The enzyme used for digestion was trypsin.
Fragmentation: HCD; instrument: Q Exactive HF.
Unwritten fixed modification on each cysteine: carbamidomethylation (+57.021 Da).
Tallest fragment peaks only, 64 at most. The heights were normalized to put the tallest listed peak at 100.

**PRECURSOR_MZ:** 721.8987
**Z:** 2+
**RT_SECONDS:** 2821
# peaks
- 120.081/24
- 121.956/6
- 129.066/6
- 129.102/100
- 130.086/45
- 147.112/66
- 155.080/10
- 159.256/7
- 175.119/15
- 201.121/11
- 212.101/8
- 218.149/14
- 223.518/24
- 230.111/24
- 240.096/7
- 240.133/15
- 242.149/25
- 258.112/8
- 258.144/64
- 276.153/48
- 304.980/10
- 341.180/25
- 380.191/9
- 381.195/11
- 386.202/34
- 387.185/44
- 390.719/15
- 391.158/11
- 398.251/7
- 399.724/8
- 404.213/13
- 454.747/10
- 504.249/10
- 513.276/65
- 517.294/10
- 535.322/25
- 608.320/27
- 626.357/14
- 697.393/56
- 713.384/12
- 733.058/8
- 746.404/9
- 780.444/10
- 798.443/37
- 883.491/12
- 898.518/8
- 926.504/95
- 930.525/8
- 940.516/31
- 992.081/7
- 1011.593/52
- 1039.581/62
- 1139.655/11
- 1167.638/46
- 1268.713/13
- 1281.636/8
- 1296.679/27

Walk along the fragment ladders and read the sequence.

The precursor ion (m/z 721.8987, charge 2+) has a neutral mass of 1441.783 Da.

y series, C-terminal residue first, counted from water plus a proton (19.018):
y1 147.112: +128.094 = K
y2 276.153: +129.041 = E
y3 404.213: +128.060 = Q
y4 517.294: +113.081 = L/I
y6 746.404: +229.110 = a gap that may be Q + T (this step gives no order)
y8 930.525: +184.121 = a gap that may be A + L/I (this step gives no order)
Step from the final y ion to the whole peptide (MH+): 512.27 = a gap (residues unknown)

b fragments, read from the N-terminus, starting with one proton (1.007):
b? 398.251: +397.244 = a gap (residues unknown)
b? 513.276: +115.025 = D
b? 626.357: +113.081 = L/I
b? 697.393: +71.036 = A
b? 798.443: +101.050 = T
b? 926.504: +128.061 = Q
b? 1039.581: +113.077 = L/I
b? 1167.638: +128.057 = Q
b? 1296.679: +129.041 = E
The gap from the last b ion to the whole peptide (MH+, less water) is 128.10, which corresponds to K

The steps fix (397.244 Da)DLATQLQEK, where a mass stands for residues that they leave open. Read L as L or I.

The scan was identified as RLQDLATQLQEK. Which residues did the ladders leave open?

RLQ weighs 397.244, for the gap of 397.244.
The peptide's calculated mass is 1441.789 Da.

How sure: 0.99
Peak annotations: y1-18 129.102; y1-17 130.086; y1 147.112; int. TQ-18 212.101; int. TQ 230.111; int. LQ 242.149; y2-18 258.144; y2 276.153; y3-18 386.202; y3-17 387.185; b7-18(2+) 390.719; b3 398.251; b7(2+) 399.724; y3 404.213; b8-18(2+) 454.747; b4 513.276; y4 517.294; b5 626.357; b6 697.393; precursor-17(2+) 713.384; y6 746.404; b7-18 780.444; b7 798.443; b8 926.504; y8 930.525; a9 1011.593; b9 1039.581; b10 1167.638; b11 1296.679